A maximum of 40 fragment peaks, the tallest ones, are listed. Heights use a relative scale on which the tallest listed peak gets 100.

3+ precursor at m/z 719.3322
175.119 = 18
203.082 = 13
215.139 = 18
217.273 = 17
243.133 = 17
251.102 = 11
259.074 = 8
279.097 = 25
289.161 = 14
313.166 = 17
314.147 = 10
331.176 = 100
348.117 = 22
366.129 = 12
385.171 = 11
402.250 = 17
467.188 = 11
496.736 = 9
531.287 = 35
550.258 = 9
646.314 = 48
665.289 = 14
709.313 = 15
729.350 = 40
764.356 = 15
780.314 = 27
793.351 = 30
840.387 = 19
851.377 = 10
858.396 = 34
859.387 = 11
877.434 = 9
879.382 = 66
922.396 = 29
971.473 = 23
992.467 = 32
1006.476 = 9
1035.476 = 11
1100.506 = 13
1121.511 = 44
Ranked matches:
1. DPTVHDDVLELEM[+15.9949]DELNR: 99%
Modified residues: oxidation on M13
Calculated mass: 2154.9739 Da
Matched intensity: 59%
Cleavages seen: 12 of 17
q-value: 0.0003
Protein: DNA-dependent protein kinase catalytic subunit (PRKDC, P78527)
Residues: 2073-2090
Species: Homo sapiens
What each peak is: 175.119 (y(1)), 289.161 (y(2)), 531.287 (y(4)), 646.314 (y(5)), 793.351 (y(6)), 922.396 (y(7)), 1035.476 (y(8)), 550.258 (b(5)), 665.289 (b(6)), 780.314 (b(7)), 879.382 (b(8)), 992.467 (b(9)), 496.736 (b(9) 2+), 1121.511 (b(10)), 729.350 (y(6)-CH4SO), 858.396 (y(7)-CH4SO), 971.473 (y(8)-CH4SO), 215.139 (internal-LE-CO), 243.133 (internal-LE), 467.188 (internal-VHDD)

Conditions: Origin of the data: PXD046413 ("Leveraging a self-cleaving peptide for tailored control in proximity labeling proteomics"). The sample material stems from Homo sapiens. Experimental condition: material: cells; extract: streptavidin pull-down of biotinylated proteins. The sample was digested using trypsin. For these measurements the instrument was Q Exactive HF. These are deconvoluted peaks, so an ion of higher charge, the precursor included, can appear at its 1+ m/z.